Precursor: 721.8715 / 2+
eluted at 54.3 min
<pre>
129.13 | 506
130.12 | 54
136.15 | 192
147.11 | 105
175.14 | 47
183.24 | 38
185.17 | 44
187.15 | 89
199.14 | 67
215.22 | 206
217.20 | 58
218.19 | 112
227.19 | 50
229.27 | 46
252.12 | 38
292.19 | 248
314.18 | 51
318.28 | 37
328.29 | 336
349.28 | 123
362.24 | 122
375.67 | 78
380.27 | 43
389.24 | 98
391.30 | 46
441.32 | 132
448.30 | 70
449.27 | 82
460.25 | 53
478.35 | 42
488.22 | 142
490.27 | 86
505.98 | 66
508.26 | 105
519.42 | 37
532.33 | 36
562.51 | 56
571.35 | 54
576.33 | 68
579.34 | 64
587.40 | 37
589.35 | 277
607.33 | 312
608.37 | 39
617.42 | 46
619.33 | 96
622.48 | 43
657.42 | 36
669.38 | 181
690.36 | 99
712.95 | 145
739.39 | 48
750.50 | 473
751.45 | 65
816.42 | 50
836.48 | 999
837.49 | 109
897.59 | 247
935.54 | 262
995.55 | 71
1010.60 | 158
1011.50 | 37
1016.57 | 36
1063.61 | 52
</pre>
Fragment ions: 147.11 y1+ +K, 218.19 y2+ +A, 349.28 y3+ +M, 448.30 y4+ +V, 519.42 y5+ +A, 576.33 y6+ +G, 739.39 y7+ +Y, 836.48 y8+ +P, 935.54 y9+ +V, 1063.61 y10+ +K, 532.33 y10++, 657.42 y12++ +SY, 217.20 b2+ +ES, 380.27 b3+ +Y, 508.26 b4+ +K, 607.33 b5+ +V, 995.55 b9+, 129.13 y1-H2O+, 199.14 b2-H2O+, 362.24 b3-H2O+, 490.27 b4-H2O+, 589.35 b5-H2O+, 579.34 a5+, 712.95 p-H2O++, 136.15 imm(Y), 608.37 b5+ 13C, 837.49 y8+ 13C
Best candidate: ESYKVPYGAVMAK
Posterior probability: 99%
Mods: none | Chemical formula: C66H103N15O19S | Error: +0.6 ppm | Explained intensity: 53% | Backbone bonds with an ion: 12 of 12 | Observed mass: 1441.728 Da | Order not shown by the fragments: none

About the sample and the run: The sample was obtained from Salmonella phage SPN3US. Digestion: trypsin. Analysis was carried out on Orbitrap Fusion Lumos. Fragment tolerance: 0.5 m/z.